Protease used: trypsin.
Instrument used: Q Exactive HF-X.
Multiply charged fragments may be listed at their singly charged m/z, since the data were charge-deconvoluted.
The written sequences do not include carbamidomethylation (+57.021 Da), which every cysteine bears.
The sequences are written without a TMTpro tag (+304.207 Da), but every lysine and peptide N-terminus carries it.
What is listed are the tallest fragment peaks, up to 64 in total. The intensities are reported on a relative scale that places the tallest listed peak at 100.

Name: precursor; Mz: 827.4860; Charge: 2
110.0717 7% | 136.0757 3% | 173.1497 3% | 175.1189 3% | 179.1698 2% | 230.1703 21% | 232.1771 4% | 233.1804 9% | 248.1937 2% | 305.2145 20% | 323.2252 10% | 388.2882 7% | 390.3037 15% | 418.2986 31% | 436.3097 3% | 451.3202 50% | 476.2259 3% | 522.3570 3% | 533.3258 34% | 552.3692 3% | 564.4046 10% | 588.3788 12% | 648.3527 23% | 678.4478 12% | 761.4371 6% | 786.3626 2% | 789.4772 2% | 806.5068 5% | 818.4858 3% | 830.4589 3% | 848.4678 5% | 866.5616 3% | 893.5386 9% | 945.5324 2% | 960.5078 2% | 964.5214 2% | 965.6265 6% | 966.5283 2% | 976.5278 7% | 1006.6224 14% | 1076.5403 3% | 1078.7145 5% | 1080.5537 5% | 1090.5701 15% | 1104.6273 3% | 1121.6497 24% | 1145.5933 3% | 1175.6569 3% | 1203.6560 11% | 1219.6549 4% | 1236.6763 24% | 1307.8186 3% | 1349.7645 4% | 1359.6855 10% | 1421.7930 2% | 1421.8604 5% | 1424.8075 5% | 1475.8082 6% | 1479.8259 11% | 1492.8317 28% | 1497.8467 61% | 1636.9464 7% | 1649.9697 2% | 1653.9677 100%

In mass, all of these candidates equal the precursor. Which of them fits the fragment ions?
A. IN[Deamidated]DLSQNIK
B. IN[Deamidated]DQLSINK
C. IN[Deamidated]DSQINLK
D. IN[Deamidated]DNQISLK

Answer: A
Count of matched b and y ions: 16 for A, 10 for B, 12 for C and 10 for D.

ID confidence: 99%
Fragment assignments:
  451.3202 y1
  564.4046 y2
  678.4478 y3
  806.5068 y4
  893.5386 y5
  1006.6224 y6
  1121.6497 y7
  1236.6763 y8
  418.2986 b1
  533.3258 b2
  648.3527 b3
  761.4371 b4
  848.4678 b5
  976.5278 b6
  1090.5701 b7
  1203.6560 b8
  789.4772 y4-NH3
  1104.6273 y7-NH3
  1219.6549 y8-NH3
  830.4589 b5-H2O
  390.3037 a1
  1175.6569 a8
  818.4858 prec-H2O++
  1653.9677 prec
  305.2145 whole tag